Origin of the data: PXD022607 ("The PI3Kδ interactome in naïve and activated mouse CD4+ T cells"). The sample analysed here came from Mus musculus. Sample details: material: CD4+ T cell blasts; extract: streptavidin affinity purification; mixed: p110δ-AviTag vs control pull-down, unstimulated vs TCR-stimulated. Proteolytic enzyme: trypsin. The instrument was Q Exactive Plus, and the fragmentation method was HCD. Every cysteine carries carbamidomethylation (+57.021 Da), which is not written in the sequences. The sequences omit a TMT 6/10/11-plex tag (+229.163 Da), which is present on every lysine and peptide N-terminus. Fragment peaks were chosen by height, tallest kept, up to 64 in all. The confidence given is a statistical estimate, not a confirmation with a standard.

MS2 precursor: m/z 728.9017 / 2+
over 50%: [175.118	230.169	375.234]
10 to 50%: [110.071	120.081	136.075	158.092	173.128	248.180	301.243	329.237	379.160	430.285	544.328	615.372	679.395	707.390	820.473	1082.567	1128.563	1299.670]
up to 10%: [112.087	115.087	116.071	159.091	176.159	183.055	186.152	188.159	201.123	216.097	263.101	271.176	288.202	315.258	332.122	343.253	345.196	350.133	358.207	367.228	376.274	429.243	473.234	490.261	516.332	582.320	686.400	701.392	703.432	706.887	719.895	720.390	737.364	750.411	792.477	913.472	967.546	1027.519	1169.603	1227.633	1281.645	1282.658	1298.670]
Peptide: VTNYIFDSLR
Assignment confidence: confident
Other candidates: -
PTMs: only the fixed ones; Formula: C64[13C]4H106N15[15N]O19; Calculated mass: 1455.7925 Da; Explained intensity: 77%; Bond coverage: 9 of 9; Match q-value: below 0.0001; Source protein: TBC1 domain family member 15 (Tbc1d15, Q9CXF4); Protein positions: 236-245; Neutral mass: 1455.789 Da; Residues whose order the peaks leave open: none
Peak labels: 230.169 tag ion, 375.234 y3+, 175.118 y1+, 707.390 b4+, 329.237 b1+, 301.243 a1+, 136.075 Imm-Y, 120.081 Imm-F, 544.328 b3+, 1082.567 b7+, 1128.563 y9+, 820.473 b5+, 173.128 internal SL-CO, 158.092 y1-NH3+, 679.395 a4+, 430.285 b2+, 379.160 internal TNY, 271.176 y2-NH3+, 216.097 internal TN, 201.123 internal SL, 358.207 y3-NH3+, 967.546 b6+, 1027.519 y8+, 1169.603 b8+, 720.390 precursor-NH3++, 112.087 Imm-R-NH3, 288.202 y2+, 263.101 internal FD, 332.122 internal FDS-H2O, 750.411 y6+, 490.261 y4+, 792.477 a5+, 719.895 precursor-H2O++, 350.133 internal FDS, 516.332 a3+, 913.472 y7+, 473.234 y4-NH3+